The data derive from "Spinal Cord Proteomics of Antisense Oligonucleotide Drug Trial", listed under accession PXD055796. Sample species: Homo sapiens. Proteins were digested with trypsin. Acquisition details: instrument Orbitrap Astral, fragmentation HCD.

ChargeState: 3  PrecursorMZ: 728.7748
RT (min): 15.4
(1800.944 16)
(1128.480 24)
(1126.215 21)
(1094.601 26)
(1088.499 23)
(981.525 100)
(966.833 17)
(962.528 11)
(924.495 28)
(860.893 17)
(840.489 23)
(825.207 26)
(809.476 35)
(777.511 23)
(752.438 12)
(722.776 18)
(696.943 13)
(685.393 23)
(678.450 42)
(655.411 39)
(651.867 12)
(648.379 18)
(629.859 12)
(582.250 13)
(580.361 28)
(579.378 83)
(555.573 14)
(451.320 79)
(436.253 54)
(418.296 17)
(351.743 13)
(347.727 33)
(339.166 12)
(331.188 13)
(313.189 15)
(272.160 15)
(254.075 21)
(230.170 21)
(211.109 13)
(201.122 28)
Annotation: 451.320 (y1 +K(tmtpro)) | 579.378 (y2 +Q) | 678.450 (y3 +V) | 777.511 (y4 +V) | 418.296 (b1 +(tmtpro)-I) | 809.476 (b4 +YID) | 924.495 (b5 +D) | 981.525 (b6 +G) | 1094.601 (b7 +L) | 722.776 (precursor-H2O(3+)) | 201.122 (internal IS)
Matches:
1. (tmtpro)-IYIDDGLISLVVQK(tmtpro) (0.99)
Molecular formula: C89[13C]14H172N18[15N]4O28
Mass error: -1.7 ppm
Species: Homo sapiens